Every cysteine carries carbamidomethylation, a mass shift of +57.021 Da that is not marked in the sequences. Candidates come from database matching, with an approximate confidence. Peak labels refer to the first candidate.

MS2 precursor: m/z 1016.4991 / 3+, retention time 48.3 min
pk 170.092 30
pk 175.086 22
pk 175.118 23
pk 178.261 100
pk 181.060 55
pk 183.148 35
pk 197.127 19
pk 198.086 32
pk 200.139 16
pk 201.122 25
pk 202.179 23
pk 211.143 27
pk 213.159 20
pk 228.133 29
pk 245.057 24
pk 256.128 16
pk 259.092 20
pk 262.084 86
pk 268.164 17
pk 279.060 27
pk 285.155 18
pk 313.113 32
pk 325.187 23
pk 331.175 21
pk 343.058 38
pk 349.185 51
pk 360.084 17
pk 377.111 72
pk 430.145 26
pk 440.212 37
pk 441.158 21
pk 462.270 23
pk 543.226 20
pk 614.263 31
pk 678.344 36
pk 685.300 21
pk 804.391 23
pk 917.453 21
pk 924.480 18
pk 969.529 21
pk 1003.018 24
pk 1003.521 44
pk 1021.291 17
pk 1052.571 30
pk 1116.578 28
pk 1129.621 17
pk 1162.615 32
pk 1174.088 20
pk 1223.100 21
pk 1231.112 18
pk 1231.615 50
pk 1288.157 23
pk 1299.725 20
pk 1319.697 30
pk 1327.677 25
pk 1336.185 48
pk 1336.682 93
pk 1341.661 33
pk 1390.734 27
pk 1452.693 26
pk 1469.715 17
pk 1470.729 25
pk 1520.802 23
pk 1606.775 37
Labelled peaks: {"y2 +W[Oxidation]K": 349.185, "y3 +L": 462.270, "y5 +SE": 678.344, "y7 +FV": 924.480, "y8 +K": 1052.571, "y11 +SSD": 1341.661, "y12 +Q": 1469.715, "y13 +H": 1606.775, "y17++": 1003.018, "y19++ +NI": 1116.578, "y20++ +D": 1174.088, "y21++ +N": 1231.112, "y23++ +PL": 1336.185, "b2 +NM[Oxidation]": 262.084, "b3 +D": 377.111, "y2-H2O": 331.175, "y12-NH3": 1452.693, "y23-NH3++": 1327.677, "b2-CH4SO": 198.086, "b2-NH3": 245.057, "b3-CH4SO": 313.113, "b3-NH3": 360.084, "int PLN": 325.187, "int DPLN": 440.212, "y17++ isotope": 1003.521, "y21++ isotope": 1231.615, "y23++ isotope": 1336.682, "y12 isotope": 1470.729}
Proposed sequence: NM[Oxidation]DPLNDNIATLLHQSSDKFVSELW[Oxidation]K
Chance of being right: 75%
Precursor neutral mass: 3046.475 Da

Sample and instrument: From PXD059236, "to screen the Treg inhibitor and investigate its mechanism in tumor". Origin (species): Homo sapiens. 293T-RUNX1-Clu-Myc cells pretreated with MG132 (5 µM, 1 h), then Lac for 6 h; anti-RUNX1 or IgG immunoprecipitation, SDS-PAGE with silver staining, gel strips cut into 2 mm slices, in-gel digestion; Orbitrap Fusion Lumos LC-MS/MS. Recorded for this sample: strain: HEK293T expressing RUNX1-Clu-Myc; genotype: overexpression of RUNX1-Clu-Myc; treatment: MG132 then Lanatoside C; dose: MG132 5 µM; time: MG132 1 h, then Lanatoside C 6 h. Proteolytic enzyme: trypsin. Fragmentation: HCD; instrument: Orbitrap Fusion Lumos.